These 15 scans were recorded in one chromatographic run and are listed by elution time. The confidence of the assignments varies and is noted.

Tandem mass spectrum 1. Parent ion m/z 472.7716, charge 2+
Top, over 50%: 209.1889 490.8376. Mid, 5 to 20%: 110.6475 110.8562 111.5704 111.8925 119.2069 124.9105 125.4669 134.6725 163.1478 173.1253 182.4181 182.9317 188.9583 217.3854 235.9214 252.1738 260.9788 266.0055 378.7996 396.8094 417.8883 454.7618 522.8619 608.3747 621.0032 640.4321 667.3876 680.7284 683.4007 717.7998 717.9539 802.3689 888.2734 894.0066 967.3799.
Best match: not identified

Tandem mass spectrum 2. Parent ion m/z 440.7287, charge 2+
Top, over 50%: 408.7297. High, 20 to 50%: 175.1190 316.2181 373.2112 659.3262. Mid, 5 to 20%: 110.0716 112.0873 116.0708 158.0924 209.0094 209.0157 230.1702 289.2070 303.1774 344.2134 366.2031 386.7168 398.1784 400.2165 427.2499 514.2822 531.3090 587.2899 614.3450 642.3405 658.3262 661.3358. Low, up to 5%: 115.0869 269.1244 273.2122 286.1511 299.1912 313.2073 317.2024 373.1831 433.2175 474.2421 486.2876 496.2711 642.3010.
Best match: (+229.16)-M(+15.99)GGSAGR
ID confidence: 35%
Other possibilities: other, probability 65%
Matched peaks:
mz,ion
112.0873,R-NH3 immonium
158.0924,y1-NH3
175.1190,y1
230.1702,cleaved tag
286.1511,y3-NH3
303.1774,y3
373.1831,y4-NH3
408.7297,precursor-CH4SO++
427.2499,b3-CH4SO
514.2822,b4-CH4SO
642.3405,b6-CH4SO

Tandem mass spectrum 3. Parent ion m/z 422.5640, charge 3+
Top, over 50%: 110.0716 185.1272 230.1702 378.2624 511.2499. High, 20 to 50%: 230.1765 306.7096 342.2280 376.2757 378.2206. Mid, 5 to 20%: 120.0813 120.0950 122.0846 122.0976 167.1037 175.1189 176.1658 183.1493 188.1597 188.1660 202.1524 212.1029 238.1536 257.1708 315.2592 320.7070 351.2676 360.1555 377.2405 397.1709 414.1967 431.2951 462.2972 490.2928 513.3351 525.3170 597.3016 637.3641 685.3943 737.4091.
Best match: no reliable match

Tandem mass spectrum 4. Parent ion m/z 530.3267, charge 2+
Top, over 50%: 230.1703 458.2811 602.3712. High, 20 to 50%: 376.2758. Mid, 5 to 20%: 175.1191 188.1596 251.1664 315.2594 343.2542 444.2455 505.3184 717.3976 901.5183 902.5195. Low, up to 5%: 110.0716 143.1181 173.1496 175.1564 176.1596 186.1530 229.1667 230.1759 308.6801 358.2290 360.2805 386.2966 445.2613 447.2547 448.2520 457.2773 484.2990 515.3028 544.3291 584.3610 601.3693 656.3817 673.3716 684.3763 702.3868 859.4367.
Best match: no peptide assigned

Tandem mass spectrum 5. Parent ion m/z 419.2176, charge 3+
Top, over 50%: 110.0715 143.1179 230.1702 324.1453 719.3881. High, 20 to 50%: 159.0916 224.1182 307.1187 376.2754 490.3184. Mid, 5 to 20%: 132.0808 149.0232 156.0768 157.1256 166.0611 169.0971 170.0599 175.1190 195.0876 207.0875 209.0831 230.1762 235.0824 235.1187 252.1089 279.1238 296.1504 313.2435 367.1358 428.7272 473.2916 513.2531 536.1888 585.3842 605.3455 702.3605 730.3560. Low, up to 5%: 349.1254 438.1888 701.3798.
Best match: no confident match

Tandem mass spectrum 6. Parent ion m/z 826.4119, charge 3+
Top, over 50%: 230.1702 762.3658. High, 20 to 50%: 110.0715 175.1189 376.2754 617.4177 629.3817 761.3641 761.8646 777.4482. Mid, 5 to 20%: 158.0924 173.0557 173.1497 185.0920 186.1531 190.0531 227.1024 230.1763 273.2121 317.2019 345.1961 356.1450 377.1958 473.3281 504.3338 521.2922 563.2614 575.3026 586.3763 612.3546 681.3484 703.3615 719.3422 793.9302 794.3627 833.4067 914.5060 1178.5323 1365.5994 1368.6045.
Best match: unknown

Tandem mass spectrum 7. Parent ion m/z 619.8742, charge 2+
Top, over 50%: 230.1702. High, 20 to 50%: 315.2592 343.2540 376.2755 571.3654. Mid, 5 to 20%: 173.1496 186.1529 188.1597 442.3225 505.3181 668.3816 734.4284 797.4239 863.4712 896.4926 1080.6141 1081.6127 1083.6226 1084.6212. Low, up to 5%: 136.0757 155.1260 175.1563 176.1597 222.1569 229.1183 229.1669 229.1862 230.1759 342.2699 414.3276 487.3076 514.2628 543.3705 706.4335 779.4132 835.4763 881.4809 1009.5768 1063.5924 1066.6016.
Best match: not identified

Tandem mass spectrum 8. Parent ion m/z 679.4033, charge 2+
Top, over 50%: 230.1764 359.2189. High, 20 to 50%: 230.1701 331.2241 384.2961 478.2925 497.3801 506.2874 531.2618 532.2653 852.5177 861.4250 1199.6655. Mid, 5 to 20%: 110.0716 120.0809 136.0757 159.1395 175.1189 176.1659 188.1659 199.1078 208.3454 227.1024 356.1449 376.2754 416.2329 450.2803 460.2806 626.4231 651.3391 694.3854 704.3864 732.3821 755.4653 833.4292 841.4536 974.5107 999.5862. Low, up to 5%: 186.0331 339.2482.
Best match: (+229.16)-ELMEHLK(+229.16)
ID confidence: 30%
Other possibilities: other, probability 70%
Matched peaks:
mz,ion
110.0716,H immonium
230.1701,cleaved tag
331.2241,a1
359.2189,b1
376.2754,y1
626.4231,y3
704.3864,a4
732.3821,b4
755.4653,y4
999.5862,y6

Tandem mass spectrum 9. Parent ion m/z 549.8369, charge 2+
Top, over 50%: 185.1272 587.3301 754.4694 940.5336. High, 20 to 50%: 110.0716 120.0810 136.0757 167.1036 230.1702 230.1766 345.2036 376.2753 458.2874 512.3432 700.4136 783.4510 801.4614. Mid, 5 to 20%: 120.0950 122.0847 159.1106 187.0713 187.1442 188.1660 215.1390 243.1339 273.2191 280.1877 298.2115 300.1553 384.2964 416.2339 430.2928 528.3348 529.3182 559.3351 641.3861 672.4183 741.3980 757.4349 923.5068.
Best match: no confident match

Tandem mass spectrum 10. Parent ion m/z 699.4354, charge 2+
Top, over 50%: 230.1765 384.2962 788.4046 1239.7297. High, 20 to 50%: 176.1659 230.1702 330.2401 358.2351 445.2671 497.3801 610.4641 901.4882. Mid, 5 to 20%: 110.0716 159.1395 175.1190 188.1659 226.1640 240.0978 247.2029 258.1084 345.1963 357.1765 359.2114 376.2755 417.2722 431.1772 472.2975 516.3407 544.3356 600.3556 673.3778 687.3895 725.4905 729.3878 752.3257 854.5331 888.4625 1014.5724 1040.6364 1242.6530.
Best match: (+229.16)-QRLVQVNRR
ID confidence: 35%
Other possibilities: other, probability 65%
Matched peaks:
mz,ion
175.1190,y1
230.1702,cleaved tag
330.2401,a1
358.2351,b1
445.2671,y3
544.3356,y4
854.5331,b5
1040.6364,y8

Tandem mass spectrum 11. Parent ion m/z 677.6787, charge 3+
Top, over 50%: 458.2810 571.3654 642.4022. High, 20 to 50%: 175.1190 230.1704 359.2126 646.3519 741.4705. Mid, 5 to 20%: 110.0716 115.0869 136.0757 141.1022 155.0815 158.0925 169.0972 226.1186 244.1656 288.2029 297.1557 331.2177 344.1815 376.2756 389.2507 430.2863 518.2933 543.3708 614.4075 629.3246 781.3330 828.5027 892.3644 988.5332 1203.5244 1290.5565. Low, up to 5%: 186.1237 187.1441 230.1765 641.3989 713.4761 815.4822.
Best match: no confident match

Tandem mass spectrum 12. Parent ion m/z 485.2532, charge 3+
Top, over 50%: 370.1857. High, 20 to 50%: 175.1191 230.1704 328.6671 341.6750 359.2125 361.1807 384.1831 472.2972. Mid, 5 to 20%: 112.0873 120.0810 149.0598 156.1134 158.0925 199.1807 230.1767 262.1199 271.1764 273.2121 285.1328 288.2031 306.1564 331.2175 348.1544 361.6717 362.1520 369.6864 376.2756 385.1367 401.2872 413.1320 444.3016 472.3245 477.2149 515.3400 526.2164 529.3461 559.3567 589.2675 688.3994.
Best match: no peptide assigned

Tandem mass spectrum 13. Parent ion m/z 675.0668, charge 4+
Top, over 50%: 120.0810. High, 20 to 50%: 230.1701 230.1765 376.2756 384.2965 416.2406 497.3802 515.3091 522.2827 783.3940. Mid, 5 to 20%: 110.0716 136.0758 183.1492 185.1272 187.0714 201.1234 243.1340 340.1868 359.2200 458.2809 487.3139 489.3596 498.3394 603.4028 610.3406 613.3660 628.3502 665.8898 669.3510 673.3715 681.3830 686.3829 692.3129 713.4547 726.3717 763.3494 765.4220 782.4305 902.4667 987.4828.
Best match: no reliable match

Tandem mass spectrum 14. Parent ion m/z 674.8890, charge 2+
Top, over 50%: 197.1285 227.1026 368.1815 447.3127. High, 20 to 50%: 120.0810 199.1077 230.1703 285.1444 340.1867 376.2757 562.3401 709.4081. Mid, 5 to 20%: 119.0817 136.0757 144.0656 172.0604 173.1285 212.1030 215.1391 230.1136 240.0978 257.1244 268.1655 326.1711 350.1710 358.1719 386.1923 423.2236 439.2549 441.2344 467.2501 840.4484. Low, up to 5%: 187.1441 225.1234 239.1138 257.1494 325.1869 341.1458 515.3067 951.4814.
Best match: none found

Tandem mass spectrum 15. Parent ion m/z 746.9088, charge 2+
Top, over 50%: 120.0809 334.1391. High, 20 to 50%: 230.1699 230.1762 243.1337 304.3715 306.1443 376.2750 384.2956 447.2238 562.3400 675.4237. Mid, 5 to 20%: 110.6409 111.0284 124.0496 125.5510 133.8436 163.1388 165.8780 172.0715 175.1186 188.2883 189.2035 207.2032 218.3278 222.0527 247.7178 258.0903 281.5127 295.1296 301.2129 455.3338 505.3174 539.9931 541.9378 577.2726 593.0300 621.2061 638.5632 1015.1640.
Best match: (+42.01)-SGFLEELLGEK(+229.16)
ID confidence: 85%
Other possibilities: other, probability 15%
Matched peaks:
mz,ion
120.0809,F immonium
230.1699,cleaved tag
243.1337,internal LE
306.1443,a3
334.1391,b3
376.2750,y1
447.2238,b4
505.3174,y2
562.3400,y3
675.4237,y4

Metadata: The sample was taken from Homo sapiens. Human cells were infected with SARS-CoV-2 and their proteome and translatome were profiled at 2, 6, 10 and 24 hours after infection. Samples were multiplexed with TMT labelling, with a bridge channel of control sample, and the pooled multiplex was fractionated by high-pH reversed-phase chromatography. Experimental condition: run type: fraction series; material: cells; fraction: 3. The proteins were cleaved with trypsin. Run on Q Exactive HF, fragmented with HCD.